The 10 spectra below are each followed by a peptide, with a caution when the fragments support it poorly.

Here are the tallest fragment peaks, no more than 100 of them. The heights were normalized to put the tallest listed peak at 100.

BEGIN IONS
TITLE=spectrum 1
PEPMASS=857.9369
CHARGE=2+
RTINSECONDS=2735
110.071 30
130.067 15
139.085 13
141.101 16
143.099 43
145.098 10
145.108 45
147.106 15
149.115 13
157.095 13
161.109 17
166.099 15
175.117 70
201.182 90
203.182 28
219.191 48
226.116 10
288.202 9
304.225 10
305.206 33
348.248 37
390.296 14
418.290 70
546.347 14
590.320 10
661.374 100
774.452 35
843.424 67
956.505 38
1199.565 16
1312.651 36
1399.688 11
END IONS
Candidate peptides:
* [+304.2054]-LQDIPSS[+79.9663]STNIR [55%]
* [+304.2054]-LQDIPS[+79.9663]SSTNIR [35%]
* [+304.2054]-LQDIPSSS[+79.9663]TNIR [5%]
Localization is not certain.
Precursor neutral mass: 1713.859 Da
Peak annotations, assuming the first: 175.117: y(1); 288.202: y(2); 305.206: whole tag; 390.296: a(1); 418.290: b(1); 546.347: b(2); 590.320: y(5); 661.374: b(3); 774.452: b(4); 843.424: y(8)-H3PO4; 956.505: y(9)-H3PO4

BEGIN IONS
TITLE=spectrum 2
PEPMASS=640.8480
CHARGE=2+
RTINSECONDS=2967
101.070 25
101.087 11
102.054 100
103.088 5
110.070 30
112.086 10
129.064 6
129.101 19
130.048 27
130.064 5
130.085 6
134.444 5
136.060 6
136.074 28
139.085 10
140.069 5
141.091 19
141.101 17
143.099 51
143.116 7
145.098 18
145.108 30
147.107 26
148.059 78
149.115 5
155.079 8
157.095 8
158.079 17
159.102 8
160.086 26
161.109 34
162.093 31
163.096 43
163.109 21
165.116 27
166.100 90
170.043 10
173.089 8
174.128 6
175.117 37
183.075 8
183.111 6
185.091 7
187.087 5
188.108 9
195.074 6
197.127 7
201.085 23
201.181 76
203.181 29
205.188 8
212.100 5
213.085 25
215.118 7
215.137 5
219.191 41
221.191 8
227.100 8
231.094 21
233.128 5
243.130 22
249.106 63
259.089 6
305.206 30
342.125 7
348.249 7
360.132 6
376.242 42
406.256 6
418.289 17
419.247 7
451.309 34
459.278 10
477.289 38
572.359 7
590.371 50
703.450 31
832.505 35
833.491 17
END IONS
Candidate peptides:
* [+304.2054]-ATILEAETE [99%]
Error: +0.0 ppm
Precursor neutral mass: 1279.681 Da
Peak annotations: 102.054: E immonium; 130.048: y(1)-H2O; 148.059: y(1); 231.094: y(2)-H2O; 249.106: y(2); 348.249: a(1); 360.132: y(3)-H2O; 376.242: b(1); 459.278: b(2)-H2O; 477.289: b(2); 572.359: b(3)-H2O; 590.371: b(3); 703.450: b(4); 832.505: b(5)

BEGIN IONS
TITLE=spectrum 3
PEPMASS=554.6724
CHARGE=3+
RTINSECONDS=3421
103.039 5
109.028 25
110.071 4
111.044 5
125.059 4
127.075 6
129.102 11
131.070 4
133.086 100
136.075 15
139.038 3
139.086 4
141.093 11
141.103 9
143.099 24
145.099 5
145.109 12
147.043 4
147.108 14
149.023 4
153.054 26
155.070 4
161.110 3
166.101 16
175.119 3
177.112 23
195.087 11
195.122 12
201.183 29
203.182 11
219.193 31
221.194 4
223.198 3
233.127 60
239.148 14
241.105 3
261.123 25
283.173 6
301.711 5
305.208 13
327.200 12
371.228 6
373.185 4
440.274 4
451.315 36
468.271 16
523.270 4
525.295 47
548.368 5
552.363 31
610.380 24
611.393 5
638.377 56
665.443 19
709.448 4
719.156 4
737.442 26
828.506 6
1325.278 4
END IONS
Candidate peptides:
* [+304.2054]-YGLVPYLTK[+304.2054] [99%]
Error: -3.6 ppm
Precursor neutral mass: 1660.995 Da
Peak annotations: 136.075: Y immonium; 305.208: whole tag; 440.274: a(1); 451.315: y(1); 468.271: b(1); 525.295: b(2); 552.363: y(2); 610.380: a(3); 638.377: b(3); 665.443: y(3); 709.448: a(4); 737.442: b(4); 828.506: y(4)

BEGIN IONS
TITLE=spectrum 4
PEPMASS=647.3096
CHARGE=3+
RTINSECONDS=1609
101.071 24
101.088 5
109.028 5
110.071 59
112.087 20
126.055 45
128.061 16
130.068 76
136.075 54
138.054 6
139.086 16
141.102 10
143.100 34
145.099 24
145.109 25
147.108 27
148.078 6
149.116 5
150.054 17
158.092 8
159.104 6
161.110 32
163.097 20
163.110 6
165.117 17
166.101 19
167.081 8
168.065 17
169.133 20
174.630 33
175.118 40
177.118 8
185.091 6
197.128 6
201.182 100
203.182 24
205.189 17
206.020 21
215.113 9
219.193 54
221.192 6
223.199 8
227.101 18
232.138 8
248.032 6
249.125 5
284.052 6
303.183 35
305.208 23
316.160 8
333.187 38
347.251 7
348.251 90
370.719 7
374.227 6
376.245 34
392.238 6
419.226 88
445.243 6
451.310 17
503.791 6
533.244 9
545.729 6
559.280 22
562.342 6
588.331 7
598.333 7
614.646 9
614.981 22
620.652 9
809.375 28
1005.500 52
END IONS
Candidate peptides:
* [+304.2054]-SGRYS[+79.9663]PVYSPETGR [95%]
Error: -3.8 ppm
Precursor neutral mass: 1938.907 Da
Peak annotations: 112.087: R-NH3 immonium; 136.075: Y immonium; 158.092: y(1)-NH3; 175.118: y(1); 215.113: y(2)-NH3; 232.138: y(2); 303.183: b(3)²⁺; 305.208: whole tag; 316.160: y(3)-NH3; 333.187: y(3); 392.238: b(1); 419.226: b(5)-H3PO4²⁺; 559.280: y(5); 588.331: b(3)-NH3; 614.646: parent-H3PO4³⁺; 809.375: y(7); 1005.500: y(9)

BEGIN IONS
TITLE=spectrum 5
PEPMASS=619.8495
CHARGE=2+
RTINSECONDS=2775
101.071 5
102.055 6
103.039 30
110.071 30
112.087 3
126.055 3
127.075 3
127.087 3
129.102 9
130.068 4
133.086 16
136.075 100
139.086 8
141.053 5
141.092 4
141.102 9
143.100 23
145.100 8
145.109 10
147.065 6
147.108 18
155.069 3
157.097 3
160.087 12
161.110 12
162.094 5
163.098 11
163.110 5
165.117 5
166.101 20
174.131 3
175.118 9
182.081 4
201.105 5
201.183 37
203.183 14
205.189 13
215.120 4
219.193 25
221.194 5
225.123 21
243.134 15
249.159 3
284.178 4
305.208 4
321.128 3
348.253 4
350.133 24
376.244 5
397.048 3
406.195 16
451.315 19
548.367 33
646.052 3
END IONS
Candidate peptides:
* [+42.0106]-SIYADVPK[+304.2054] [95%]
Error: -1.3 ppm
Precursor neutral mass: 1237.684 Da
Peak annotations: 102.055: a(1); 136.075: Y immonium; 225.123: b(2)-H2O; 243.134: b(2); 350.133: int(YAD); 406.195: b(3); 451.315: y(1); 548.367: y(2)

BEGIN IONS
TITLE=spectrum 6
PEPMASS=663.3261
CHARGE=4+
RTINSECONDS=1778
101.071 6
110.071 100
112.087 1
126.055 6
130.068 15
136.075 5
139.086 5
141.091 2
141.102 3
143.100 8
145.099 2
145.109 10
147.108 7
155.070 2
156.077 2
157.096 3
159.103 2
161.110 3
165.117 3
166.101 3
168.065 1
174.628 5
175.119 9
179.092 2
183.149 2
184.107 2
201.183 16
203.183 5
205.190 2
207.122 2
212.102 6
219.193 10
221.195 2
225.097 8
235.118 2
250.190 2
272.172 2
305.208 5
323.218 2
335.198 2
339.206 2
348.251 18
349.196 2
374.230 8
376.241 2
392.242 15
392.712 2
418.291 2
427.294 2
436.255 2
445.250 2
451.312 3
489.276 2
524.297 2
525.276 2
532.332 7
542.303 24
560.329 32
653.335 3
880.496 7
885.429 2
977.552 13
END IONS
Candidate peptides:
* [+304.2054]-SPAHSPNYGGPHS[+79.9663]PPLQPGVNR [75%]
* [+304.2054]-SPAHS[+79.9663]PNYGGPHSPPLQPGVNR [10%]
* [+304.2054]-SPAHSPNY[+79.9663]GGPHSPPLQPGVNR [5%]
Localization is not certain.
Precursor neutral mass: 2649.275 Da
Peak annotations, assuming the first: 101.071: Q immonium; 110.071: H immonium; 112.087: R-NH3 immonium; 136.075: Y immonium; 157.096: int(GV); 175.119: y(1); 184.107: int(PN-CO); 207.122: int(PH-CO); 212.102: int(PN); 225.097: int(HS); 235.118: int(PH); 349.196: b(4)²⁺; 392.242: b(1); 392.712: b(5)²⁺; 436.255: int(PPLQ); 445.250: y(4); 489.276: y(9)²⁺; 525.276: y(5)-NH3; 532.332: a(3); 542.303: y(5); 560.329: b(3); 653.335: y(6)-NH3; 880.496: y(8); 885.429: b(15)-H3PO4²⁺; 977.552: y(9)

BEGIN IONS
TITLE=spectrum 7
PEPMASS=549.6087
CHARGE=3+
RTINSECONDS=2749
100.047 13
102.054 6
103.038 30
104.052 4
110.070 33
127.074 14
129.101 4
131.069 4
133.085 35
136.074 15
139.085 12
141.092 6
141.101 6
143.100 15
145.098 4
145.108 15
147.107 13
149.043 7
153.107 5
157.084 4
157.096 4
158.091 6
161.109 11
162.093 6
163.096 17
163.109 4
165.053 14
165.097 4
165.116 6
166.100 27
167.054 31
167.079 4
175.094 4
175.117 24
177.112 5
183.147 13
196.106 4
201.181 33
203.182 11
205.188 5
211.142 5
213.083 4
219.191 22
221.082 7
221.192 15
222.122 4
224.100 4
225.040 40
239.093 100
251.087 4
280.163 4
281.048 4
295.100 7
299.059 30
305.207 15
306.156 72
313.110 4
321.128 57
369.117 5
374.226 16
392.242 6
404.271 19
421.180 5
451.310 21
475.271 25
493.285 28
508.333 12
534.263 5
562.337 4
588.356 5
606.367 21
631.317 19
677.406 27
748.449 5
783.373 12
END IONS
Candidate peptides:
* [+304.2054]-STLAATS[+79.9663]PLDMR [90%]
* [+304.2054]-STLAAT[+79.9663]SPLDMR [10%]
Localization is not certain.
Error: -0.6 ppm
Precursor neutral mass: 1645.804 Da
Peak annotations, assuming the first: 104.052: M immonium; 158.091: y(1)-NH3; 175.117: y(1); 305.207: whole tag; 306.156: y(2); 392.242: b(1); 421.180: y(3); 475.271: b(2)-H2O; 493.285: b(2); 534.263: y(4); 588.356: b(3)-H2O; 606.367: b(3); 631.317: y(5); 677.406: b(4); 748.449: b(5)

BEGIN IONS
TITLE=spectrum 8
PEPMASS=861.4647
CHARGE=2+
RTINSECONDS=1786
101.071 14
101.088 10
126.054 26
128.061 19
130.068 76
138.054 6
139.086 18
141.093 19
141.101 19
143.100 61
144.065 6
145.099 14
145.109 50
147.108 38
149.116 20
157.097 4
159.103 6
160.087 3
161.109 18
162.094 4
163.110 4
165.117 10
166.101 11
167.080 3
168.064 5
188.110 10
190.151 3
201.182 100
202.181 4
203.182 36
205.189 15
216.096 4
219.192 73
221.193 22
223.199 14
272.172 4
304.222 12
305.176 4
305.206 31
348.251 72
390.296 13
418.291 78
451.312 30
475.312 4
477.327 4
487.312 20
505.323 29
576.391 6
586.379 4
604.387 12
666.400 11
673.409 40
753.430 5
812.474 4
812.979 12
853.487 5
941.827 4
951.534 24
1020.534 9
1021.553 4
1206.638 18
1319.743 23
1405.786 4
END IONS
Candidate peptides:
* [+304.2054]-LSVS[+79.9663]PTSSQK[+304.2054] [99%]
Error: -4.3 ppm
Precursor neutral mass: 1720.915 Da
Peak annotations: 101.071: Q immonium; 305.206: whole tag; 390.296: a(1); 418.291: b(1); 451.312: y(1); 477.327: a(2); 487.312: b(2)-H2O; 505.323: b(2); 576.391: a(3); 586.379: b(3)-H2O; 604.387: b(3); 666.400: y(3); 673.409: b(4)-H3PO4; 753.430: y(4); 812.474: parent-H3PO4²⁺; 951.534: y(6); 1206.638: y(9)-H3PO4

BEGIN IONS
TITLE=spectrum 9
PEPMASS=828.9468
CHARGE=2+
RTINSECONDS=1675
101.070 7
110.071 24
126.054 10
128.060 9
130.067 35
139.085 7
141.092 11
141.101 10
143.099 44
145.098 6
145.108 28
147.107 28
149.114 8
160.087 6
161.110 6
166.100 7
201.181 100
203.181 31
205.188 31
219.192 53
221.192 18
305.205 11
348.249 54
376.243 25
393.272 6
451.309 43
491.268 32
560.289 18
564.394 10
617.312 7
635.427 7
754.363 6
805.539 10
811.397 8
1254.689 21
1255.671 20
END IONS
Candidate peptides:
* [+304.2054]-ADS[+79.9663]GHGIAIK[+304.2054] [99%]
Error: -4.0 ppm
Precursor neutral mass: 1655.879 Da
Peak annotations: 110.071: H immonium; 305.205: whole tag; 348.249: a(1); 376.243: b(1); 451.309: y(1); 491.268: b(2); 560.289: b(3)-H3PO4; 564.394: y(2); 617.312: b(4)-H3PO4; 635.427: y(3); 754.363: b(5)-H3PO4; 805.539: y(5)

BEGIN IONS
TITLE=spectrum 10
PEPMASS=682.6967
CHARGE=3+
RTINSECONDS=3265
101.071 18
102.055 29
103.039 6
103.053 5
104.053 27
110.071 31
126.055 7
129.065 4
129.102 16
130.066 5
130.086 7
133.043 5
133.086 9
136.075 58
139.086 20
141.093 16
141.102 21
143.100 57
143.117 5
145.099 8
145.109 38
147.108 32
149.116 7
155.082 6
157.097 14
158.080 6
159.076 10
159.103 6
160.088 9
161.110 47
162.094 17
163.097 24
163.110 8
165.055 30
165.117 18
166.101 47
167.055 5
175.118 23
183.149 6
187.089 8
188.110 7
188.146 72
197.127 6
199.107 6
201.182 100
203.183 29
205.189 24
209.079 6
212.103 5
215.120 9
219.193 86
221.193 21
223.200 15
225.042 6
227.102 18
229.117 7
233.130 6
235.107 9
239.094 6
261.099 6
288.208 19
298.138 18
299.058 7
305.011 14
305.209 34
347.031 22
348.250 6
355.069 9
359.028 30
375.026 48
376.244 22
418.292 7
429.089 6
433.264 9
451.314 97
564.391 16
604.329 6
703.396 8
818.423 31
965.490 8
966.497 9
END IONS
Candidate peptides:
* [+304.2054]-ANNVDFMDAEALK[+304.2054] [90%]
Error: -1.5 ppm
Precursor neutral mass: 2045.068 Da
Peak annotations: 102.055: E immonium; 104.053: M immonium; 305.209: whole tag; 348.250: a(1); 376.244: b(1); 451.314: y(1); 564.391: y(2); 604.329: b(3); 703.396: b(4); 818.423: b(5); 965.490: b(6); 966.497: b(6) iso1

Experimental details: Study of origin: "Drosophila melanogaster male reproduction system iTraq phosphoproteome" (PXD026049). Derived from Drosophila melanogaster. The study asks how Wolbachia (wMel) infection changes the phosphoproteome of the male reproductive system of Drosophila melanogaster, in relation to spermatogenesis. Male reproductive systems from Wolbachia-infected flies and uninfected (Wolbachia-free) flies were compared in three biological replicates each using iTRAQ labelling and phosphopeptide enrichment. Recorded for this sample: material: male reproductive system (testis, accessory gland, ejaculatory duct, ejaculatory bulb); extract: TiO2 phosphopeptide enrichment; mixed conditions: Wolbachia wMel-infected and uninfected males, 3 replicates each. Peptides were generated by digestion with trypsin. Instrument used: Q Exactive HF. Fragmentation used: HCD.